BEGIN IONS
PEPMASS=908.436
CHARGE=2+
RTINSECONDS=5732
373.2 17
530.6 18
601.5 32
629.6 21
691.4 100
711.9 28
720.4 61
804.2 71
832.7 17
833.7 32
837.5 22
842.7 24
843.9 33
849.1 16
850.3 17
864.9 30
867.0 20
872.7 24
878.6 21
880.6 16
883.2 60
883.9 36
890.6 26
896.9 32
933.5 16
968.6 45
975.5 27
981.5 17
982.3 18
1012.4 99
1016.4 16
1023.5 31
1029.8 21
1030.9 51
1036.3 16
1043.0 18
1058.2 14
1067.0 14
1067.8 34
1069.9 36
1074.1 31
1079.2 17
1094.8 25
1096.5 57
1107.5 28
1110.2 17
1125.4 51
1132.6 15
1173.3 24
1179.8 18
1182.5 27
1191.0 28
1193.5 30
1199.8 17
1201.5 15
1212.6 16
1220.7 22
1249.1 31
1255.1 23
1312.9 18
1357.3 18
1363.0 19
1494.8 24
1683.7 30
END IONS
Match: STAISLFYELSENDLN (90%)
PTMs: none
Calculated mass: 1814.8574 Da
Bond coverage: 7 of 15
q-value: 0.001
Organism: Homo sapiens
Order not fixed by the main ion series: S1-I4, S5-F7, E12-L15
Interpreted peaks: {"b4": 373.2, "y6": 691.4, "b7": 720.4, "y7": 804.2, "b8": 883.2, "y8": 933.5, "b9": 1012.4, "y9": 1096.5, "b10-18": 1107.5, "b10": 1125.4, "b11": 1212.6, "b15": 1683.7}

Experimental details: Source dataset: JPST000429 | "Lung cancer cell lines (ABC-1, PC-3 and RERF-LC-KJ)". The specimen is from Homo sapiens. Sample conditions: strain: PC-3; material: cells; health: lung adenocarcinoma. Peptides were generated by digestion with trypsin. Spectra were recorded on LTQ Orbitrap using CID fragmentation. Fragment tolerance: 0.5 m/z.